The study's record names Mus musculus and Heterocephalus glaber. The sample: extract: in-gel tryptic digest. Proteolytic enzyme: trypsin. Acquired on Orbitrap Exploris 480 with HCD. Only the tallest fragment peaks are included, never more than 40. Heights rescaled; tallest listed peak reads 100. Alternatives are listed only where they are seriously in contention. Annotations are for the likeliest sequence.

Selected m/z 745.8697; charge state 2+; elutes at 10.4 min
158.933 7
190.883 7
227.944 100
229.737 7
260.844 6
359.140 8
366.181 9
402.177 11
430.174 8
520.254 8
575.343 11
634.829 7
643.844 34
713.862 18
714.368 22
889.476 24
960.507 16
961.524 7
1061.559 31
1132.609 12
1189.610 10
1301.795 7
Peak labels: 575.34 y5, 889.48 y9, 960.51 y10, 1061.56 y11, 1132.61 y12, 1189.61 y13, 643.84 y14²⁺, 359.14 b4, 430.17 b5, 634.83 y14-H2O²⁺
Top candidate: M(ox)GPGATAGGAEKSNVK (90%)
PTMs: oxidation on M1
Theoretical neutral mass: 1489.7195 Da
Precursor error: +3.6 ppm
Cleavages seen: 7 of 15
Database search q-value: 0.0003
Observed mass: 1489.725 Da
Order not shown by the fragments: M1-G2, G8-E11, K12-K16